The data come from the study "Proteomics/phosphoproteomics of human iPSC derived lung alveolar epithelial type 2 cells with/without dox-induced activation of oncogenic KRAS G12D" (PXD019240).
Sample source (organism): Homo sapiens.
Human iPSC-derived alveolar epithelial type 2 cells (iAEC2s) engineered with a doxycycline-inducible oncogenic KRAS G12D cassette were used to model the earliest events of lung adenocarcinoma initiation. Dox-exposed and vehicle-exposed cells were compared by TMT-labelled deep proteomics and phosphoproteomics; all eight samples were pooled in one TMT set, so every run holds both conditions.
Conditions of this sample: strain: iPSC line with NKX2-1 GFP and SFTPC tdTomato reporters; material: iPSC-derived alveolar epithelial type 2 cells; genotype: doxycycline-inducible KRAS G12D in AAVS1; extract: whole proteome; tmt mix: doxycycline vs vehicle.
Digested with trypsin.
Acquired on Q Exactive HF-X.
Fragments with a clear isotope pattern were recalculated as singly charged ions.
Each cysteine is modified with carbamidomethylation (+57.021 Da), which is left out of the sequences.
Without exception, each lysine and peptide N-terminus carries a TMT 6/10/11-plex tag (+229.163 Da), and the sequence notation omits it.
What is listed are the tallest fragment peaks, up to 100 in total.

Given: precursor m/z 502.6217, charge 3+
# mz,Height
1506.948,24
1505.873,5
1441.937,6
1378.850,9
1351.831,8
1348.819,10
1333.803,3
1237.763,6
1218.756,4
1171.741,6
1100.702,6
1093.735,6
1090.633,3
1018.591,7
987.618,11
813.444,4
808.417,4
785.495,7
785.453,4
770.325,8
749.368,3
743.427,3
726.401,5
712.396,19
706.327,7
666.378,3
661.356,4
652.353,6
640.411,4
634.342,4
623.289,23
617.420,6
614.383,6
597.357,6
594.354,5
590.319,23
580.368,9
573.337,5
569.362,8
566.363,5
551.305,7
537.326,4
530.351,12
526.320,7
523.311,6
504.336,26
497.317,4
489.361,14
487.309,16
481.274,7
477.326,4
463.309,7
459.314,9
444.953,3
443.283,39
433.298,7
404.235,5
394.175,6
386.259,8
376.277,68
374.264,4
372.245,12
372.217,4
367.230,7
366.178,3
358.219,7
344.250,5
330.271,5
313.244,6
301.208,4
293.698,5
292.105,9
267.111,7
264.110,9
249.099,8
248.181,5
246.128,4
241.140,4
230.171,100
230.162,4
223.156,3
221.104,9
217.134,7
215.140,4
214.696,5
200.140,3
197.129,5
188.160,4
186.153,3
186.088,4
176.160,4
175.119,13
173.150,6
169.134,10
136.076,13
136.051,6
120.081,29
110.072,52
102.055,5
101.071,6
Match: AAAM[Oxidation]ANNLQK [secure, 99%]
Modifications: oxidation on M4; Precursor mass error: -0.3 ppm; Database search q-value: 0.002; Observed mass: 1504.843 Da
Peak labels: 376.28 is y1 +K; 504.34 is y2 +Q; 617.42 is y3 +L; 301.21 is b1 +A; 372.25 is b2 +A; 443.28 is b3 +A; 590.32 is b4 +M[Oxidation]; 661.36 is b5 +A; 487.31 is y2-NH3; 526.32 is b4-CH4SO; 597.36 is b5-CH4SO; 344.25 is a2; 101.07 is Imm-Q; 230.17 is tag ion